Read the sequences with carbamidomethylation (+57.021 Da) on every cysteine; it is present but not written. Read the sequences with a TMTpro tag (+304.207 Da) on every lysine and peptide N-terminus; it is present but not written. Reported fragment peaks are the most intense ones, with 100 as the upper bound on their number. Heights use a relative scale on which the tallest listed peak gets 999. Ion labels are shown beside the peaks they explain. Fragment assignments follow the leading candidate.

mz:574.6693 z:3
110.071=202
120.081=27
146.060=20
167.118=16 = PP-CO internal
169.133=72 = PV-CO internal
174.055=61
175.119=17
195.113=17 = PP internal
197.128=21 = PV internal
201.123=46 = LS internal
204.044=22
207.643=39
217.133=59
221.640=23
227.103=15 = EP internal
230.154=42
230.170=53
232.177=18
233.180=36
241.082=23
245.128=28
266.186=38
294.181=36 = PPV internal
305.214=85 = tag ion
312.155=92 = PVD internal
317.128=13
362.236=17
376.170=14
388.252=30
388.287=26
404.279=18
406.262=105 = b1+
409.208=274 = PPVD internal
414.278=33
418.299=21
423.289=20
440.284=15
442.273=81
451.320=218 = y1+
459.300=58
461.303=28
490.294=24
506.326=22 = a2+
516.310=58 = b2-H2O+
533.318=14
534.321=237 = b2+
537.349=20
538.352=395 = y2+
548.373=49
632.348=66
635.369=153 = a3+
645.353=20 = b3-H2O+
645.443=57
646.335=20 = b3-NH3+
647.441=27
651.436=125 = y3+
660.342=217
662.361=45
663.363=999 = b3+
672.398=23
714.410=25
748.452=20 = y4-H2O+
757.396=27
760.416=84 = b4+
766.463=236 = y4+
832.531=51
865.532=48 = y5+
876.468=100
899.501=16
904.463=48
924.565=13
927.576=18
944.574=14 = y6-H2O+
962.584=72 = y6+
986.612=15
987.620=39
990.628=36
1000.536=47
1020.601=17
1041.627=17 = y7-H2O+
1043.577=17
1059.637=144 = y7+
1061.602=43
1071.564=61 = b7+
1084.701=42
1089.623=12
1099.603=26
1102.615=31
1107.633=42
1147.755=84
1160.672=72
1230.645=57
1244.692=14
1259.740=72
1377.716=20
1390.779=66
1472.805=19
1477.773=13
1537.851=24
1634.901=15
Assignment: TQEPPVDLSK
Confidence: confident, 99%
Modified residues: only the fixed ones
Cleavages seen: 9 of 9
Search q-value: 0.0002
From protein: Myosin light chain 6B like 1 (Myl6bl1, M0RDP3)
Position in protein: 84-93
Protein's organism: Rattus norvegicus
Precursor neutral mass: 1720.986 Da

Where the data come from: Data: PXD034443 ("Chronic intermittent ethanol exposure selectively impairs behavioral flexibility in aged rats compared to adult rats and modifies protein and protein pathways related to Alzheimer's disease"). The sample was obtained from Rattus norvegicus. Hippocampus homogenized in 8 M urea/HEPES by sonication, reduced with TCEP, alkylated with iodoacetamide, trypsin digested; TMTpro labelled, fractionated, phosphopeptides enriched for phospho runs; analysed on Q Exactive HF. The sample: material: hippocampus; time: aged (70 weeks old at start); tmt mix: ethanol gavage and water gavage rats; fraction: 21. Proteolytic enzyme: trypsin. Mass spectrometer used: Q Exactive HF.